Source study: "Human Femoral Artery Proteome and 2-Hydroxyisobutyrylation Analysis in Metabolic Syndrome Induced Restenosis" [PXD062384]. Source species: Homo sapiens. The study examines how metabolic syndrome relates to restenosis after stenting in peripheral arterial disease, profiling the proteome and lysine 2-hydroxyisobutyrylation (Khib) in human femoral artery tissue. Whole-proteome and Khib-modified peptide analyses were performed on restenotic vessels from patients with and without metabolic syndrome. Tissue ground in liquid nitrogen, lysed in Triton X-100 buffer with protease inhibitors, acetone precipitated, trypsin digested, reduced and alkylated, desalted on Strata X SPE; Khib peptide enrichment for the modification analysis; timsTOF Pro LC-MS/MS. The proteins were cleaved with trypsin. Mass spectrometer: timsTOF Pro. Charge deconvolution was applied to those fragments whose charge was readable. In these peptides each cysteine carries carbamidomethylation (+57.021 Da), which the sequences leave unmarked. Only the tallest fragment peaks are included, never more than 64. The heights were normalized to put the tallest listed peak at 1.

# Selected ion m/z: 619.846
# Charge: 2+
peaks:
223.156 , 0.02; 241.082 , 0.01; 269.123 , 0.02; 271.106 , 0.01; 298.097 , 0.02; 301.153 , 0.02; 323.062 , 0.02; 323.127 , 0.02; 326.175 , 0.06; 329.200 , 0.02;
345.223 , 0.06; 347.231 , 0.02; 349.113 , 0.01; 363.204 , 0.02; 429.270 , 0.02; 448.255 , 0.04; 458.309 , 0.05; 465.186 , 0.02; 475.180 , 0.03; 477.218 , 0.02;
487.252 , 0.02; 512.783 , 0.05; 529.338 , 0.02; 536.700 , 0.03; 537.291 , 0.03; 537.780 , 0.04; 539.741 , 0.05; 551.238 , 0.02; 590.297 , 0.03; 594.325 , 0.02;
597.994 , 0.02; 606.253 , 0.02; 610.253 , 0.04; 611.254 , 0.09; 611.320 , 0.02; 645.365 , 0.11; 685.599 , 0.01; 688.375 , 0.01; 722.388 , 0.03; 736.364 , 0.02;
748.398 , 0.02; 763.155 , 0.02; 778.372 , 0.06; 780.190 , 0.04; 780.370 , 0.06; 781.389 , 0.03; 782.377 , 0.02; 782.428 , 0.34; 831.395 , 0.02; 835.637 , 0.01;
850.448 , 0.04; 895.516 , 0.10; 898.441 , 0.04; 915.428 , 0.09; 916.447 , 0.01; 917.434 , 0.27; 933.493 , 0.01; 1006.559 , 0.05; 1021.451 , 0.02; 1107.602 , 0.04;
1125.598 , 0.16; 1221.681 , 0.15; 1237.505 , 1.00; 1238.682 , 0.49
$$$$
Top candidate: LTELHQQTIR (99%)
Mods: none
Elemental formula: C53H91N17O17
Monoisotopic mass: 1237.6779 Da
Bond coverage: 7 of 9
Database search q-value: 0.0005
Measured neutral mass: 1237.677 Da
Residues the ladder does not order: T8-R10
Annotated peaks:
  645.365 y5
  782.428 y6
  895.516 y7
  448.255 y7^2
  512.783 y8^2
  1125.598 y9
  594.325 b5
  722.388 b6
  850.448 b7
  1006.559 y8-H2O
  1107.602 y9-H2O
  326.175 b3-H2O
  933.493 b8-H2O
  1238.682 parent